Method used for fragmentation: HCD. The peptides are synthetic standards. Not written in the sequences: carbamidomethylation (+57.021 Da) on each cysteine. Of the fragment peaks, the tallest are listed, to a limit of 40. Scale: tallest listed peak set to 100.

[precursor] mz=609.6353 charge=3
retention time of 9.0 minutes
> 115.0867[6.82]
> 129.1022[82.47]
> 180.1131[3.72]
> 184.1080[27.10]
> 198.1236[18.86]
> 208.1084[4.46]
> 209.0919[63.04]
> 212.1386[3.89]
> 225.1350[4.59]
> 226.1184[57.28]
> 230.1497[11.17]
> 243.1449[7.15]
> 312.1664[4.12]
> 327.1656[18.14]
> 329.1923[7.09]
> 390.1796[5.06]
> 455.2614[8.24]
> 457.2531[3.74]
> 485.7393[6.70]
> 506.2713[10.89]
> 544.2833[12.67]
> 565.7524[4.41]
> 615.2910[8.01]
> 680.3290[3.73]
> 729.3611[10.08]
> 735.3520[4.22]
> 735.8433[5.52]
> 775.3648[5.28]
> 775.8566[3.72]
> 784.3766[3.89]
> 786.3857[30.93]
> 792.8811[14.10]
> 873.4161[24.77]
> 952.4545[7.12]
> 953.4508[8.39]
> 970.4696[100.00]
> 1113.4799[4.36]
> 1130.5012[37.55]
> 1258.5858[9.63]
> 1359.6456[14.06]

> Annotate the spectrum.
m/z 329.1923: y3+ +GPR
m/z 457.2531: y4+ +Q
m/z 544.2833: y5+ +S
m/z 729.3611: y7+ +GQ
m/z 786.3857: y8+ +G
m/z 873.4161: y9+ +S
m/z 970.4696: y10+ +P
m/z 485.7393: y10++
m/z 1130.5012: y11+ +C
m/z 565.7524: y11++
m/z 1258.5858: y12+ +K
m/z 1359.6456: y13+ +T
m/z 680.3290: y13++
m/z 792.8811: y15++ +PQ
m/z 243.1449: b2+ +NK
m/z 312.1664: y3-NH3+
m/z 952.4545: y10-H2O+
m/z 953.4508: y10-NH3+
m/z 1113.4799: y11-NH3+
m/z 735.3520: y14-H2O++
m/z 735.8433: y14-NH3++
m/z 784.3766: y15-NH3++
m/z 225.1350: b2-H2O+
m/z 226.1184: b2-NH3+
m/z 212.1386: TK-H2O internal
m/z 230.1497: TK internal
m/z 327.1656: PQT internal
m/z 390.1796: TKC internal
m/z 455.2614: KPQT internal
m/z 615.2910: PQTKC internal

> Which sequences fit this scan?
NKPQTKCPSGGQSQGPR [98%]

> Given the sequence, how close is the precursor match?
The calculated m/z is 609.6357, so the error is -0.7 ppm.